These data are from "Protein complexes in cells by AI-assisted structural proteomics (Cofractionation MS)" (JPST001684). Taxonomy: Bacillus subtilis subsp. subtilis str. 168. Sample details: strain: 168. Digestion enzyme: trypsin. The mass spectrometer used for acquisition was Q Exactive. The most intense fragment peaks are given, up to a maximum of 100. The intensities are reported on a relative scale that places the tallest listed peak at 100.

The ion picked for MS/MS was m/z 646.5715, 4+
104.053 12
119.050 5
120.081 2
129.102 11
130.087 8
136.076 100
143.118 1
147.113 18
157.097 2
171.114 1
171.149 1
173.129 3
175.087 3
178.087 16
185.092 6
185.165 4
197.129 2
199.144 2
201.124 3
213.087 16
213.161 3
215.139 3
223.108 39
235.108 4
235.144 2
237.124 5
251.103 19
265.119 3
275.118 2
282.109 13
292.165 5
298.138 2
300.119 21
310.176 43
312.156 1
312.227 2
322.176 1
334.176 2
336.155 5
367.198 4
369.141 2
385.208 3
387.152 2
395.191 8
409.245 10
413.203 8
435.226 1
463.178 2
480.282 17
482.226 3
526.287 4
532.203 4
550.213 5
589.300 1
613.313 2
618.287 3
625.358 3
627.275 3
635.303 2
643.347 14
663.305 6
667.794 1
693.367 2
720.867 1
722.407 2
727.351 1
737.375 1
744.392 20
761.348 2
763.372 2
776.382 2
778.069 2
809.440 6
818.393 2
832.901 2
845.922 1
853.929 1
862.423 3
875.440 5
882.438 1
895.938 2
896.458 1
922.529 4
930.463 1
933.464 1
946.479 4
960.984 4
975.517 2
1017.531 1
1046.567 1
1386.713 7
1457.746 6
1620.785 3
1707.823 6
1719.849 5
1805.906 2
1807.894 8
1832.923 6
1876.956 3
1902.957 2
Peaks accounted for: 147.11 [y1], 310.18 [y2], 409.25 [y3], 480.28 [y4], 643.35 [y5], 322.18 [y5++], 744.39 [y6], 946.48 [y8], 1807.89 [y16], 960.98 [y17++], 1017.53 [y18++], 251.10 [b2], 463.18 [b4], 550.21 [b5], 663.31 [b6], 776.38 [b7], 875.44 [b8], 129.10 [y1-H2O], 130.09 [y1-NH3], 292.17 [y2-H2O], 895.94 [y16-NH3++], 1902.96 [y17-H2O], 532.20 [b5-H2O], 1620.79 [b15-NH3], 223.11 [a2], 635.30 [a6], 143.12 [int(AV-CO)], 157.10 [int(SP-CO)], 171.11 [int(AV)], 171.15 [int(VV-CO)], 173.13 [int(SI-CO)], 185.09 [int(SP)], 185.17 [int(IV-CO)], 197.13 [int(PV)], 199.14 [int(VV)], 201.12 [int(SI)], 213.09 [int(PD)], 213.16 [int(IV)], 215.14 [int(LT)], 235.11 [int(YA)], 237.12 [int(TY-CO)], 265.12 [int(TY)], 282.11 [int(SPD-H2O)], 300.12 [int(SPD)], 312.23 [int(IVV)], 334.18 [int(YAV)], 336.16 [int(TYA)], 387.15 [int(SPDS)], 413.20 [int(PDSI)], 435.23 [int(TYAV)], 526.29 [int(PDSII)], 625.36 [int(PDSIIV)], 104.05 [M immonium], 136.08 [Y immonium]
Peptide call: YSPDSIIVVLTNPVDAMTYAVYK, carrying an aluminium ion in place of three protons (+23.958 Da) at an undetermined site, very likely, 90%
Source protein: Malate dehydrogenase (mdh, P49814); Observed mass: 2582.257 Da